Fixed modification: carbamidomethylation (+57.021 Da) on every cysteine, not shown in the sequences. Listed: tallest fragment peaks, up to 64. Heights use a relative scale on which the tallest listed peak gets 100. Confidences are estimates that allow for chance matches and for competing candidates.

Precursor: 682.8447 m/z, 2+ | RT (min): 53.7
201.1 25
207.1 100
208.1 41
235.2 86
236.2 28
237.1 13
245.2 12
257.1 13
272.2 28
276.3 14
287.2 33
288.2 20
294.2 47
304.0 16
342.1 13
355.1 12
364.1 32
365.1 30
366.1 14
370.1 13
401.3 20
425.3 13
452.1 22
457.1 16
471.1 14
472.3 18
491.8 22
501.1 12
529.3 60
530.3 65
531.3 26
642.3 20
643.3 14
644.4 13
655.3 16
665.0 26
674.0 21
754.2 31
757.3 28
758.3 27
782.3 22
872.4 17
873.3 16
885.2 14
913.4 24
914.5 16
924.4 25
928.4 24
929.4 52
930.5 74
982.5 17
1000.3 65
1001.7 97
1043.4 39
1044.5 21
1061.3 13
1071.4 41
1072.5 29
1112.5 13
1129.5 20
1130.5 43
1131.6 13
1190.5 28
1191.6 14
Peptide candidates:
#1 FRFPSFMSAFK	0.99
Calculated monoisotopic mass: 1363.6747 Da; Precursor mass error: +0.1 ppm; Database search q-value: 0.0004
Fragment annotation: 1000.3: b8; 530.3: b4-H2O; 294.2: y2; 1071.4: b9; 287.2: b2-NH3; 1072.5: b9 M+1; 913.4: b7; 782.3: b6; 452.1: y4; 674.0: p-H2O^2; 982.5: b8-H2O; 304.0: b2; 276.3: a2 or y2-H2O; 1061.3: y9

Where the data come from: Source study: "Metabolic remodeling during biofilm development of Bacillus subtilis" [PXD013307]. The sample derives from Bacillus subtilis subsp. subtilis NCIB 3610 = ATCC 6051 = DSM 10. Conditions of this sample: strain: NCIB 3610; material: pellicle biofilm cells; time: 32 h. Cleavage enzyme: trypsin. Precursors were fragmented using HCD. Low-resolution MS/MS; allow 0.5 m/z on fragment masses.